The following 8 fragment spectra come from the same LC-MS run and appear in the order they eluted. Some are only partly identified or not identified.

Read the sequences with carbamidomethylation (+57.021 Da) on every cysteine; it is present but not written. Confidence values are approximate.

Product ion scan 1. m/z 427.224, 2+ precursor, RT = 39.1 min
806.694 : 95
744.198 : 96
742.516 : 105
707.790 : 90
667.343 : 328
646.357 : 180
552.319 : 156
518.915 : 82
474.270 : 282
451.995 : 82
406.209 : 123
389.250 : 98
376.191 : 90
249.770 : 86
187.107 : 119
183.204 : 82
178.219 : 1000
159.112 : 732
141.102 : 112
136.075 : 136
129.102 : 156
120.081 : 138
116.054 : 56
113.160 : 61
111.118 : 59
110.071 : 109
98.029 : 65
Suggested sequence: no reliable match

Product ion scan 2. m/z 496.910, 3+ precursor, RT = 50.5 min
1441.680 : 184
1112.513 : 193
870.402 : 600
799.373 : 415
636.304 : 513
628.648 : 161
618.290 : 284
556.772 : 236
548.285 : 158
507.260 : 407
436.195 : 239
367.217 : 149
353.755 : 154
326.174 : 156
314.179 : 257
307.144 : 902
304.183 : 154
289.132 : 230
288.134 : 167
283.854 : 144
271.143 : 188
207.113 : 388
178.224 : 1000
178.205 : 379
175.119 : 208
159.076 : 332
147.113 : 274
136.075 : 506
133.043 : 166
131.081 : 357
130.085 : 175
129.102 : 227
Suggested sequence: unidentified

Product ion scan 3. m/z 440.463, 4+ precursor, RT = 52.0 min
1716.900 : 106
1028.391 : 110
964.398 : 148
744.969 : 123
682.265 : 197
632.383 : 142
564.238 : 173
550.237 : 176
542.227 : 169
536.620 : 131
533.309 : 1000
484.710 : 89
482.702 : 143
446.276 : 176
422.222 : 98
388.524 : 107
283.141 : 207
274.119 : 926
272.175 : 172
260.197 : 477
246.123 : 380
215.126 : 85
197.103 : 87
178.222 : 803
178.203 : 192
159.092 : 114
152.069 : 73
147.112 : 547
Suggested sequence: not identified

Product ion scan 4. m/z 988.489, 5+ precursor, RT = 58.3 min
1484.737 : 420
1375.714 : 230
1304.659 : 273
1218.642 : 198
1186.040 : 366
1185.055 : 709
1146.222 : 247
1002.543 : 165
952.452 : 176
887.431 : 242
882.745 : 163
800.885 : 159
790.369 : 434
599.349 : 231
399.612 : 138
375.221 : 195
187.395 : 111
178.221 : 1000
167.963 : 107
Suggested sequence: no peptide assigned

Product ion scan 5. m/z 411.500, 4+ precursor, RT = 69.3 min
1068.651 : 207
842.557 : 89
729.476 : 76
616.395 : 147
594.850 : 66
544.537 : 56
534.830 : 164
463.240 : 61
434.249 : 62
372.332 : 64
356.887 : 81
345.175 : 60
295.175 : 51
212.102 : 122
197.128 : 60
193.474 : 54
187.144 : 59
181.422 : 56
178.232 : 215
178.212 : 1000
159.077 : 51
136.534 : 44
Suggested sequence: RM(+15.99)SLSLPLINRAKK (prob. 0.60)
Fragment matches:
- y5+, 616.395
- y7+, 842.557
- y6+, 729.476

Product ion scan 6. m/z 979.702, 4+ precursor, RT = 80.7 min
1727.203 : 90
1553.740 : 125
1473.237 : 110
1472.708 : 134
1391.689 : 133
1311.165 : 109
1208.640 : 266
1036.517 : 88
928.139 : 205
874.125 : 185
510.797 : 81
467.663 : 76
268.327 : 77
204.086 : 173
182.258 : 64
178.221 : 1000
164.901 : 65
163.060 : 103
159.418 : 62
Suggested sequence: no reliable match

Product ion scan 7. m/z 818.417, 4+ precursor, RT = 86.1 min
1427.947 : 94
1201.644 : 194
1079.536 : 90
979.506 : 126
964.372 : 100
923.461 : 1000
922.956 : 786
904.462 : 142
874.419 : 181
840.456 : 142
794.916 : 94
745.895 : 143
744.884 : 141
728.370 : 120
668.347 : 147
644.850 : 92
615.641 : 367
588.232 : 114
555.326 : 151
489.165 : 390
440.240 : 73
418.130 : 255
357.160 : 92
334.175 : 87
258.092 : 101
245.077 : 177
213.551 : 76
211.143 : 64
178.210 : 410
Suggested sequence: unassigned

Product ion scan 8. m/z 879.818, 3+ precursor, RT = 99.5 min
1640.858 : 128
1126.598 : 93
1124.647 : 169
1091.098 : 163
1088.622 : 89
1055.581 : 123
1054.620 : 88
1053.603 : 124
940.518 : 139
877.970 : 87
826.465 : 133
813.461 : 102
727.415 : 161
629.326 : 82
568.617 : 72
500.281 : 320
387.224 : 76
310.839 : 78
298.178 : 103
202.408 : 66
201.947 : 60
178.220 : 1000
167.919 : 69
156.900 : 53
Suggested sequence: unassigned

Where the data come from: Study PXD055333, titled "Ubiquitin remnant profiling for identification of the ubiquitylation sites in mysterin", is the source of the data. Taxonomy: Homo sapiens. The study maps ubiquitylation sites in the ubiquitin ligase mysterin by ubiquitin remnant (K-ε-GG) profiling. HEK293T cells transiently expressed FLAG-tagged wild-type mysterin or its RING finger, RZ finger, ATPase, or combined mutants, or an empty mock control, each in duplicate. Proteolysis: trypsin. Fragmentation was carried out by HCD, with Orbitrap Fusion Lumos as the instrument.